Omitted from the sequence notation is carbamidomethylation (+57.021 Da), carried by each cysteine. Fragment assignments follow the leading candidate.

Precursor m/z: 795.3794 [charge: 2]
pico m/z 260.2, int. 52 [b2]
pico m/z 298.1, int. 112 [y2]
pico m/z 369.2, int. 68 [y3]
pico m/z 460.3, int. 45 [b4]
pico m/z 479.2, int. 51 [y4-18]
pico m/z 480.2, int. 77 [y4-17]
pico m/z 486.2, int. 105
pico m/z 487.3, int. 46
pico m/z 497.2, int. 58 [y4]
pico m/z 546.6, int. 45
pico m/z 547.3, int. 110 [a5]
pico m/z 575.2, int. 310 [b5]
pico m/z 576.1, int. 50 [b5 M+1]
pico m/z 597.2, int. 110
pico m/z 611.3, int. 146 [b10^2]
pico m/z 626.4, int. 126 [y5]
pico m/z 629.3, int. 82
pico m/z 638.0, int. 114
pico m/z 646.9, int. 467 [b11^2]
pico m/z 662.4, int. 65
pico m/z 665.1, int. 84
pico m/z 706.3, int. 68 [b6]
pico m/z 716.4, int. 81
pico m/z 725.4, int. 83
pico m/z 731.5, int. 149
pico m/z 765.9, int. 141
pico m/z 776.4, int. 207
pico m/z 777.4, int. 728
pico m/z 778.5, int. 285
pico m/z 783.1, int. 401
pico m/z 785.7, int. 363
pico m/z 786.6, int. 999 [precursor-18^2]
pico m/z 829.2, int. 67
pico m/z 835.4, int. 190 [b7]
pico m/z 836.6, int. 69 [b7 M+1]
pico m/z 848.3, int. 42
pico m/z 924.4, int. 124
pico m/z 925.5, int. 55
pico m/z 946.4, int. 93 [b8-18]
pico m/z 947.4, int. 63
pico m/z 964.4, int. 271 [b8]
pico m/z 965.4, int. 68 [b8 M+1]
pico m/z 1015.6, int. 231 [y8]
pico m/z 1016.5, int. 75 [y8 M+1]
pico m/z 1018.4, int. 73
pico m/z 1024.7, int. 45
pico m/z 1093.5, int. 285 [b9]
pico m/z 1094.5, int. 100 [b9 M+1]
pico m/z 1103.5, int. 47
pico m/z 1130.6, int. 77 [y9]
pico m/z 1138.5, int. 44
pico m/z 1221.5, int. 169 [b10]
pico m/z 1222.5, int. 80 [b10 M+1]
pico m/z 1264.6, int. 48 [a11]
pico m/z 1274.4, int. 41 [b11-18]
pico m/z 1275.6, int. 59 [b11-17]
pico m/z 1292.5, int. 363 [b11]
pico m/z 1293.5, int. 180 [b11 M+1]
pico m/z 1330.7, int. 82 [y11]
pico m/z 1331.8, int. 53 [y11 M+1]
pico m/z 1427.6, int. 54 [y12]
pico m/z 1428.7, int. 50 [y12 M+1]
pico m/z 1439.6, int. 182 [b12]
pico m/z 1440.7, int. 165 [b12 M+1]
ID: R(+6)PAEDMEEEQAFK(+4), very strong
Modified residues: a heavy SILAC label on R1 and a SILAC label on K13; Formula: C60[13C]6H98[2H]4N18O25S; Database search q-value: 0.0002; Source protein: Heterogeneous nuclear ribonucleoprotein K (HNRNPK, P61978); Location: 22-34; Observed mass: 1588.744 Da; Residues the ladder does not order: A3-E4

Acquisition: In terms of species, the sample is from Homo sapiens. The sample was digested using trypsin. Mass spectrometer: LTQ Orbitrap Elite. The fragment scans are low resolution (about ±0.5 m/z).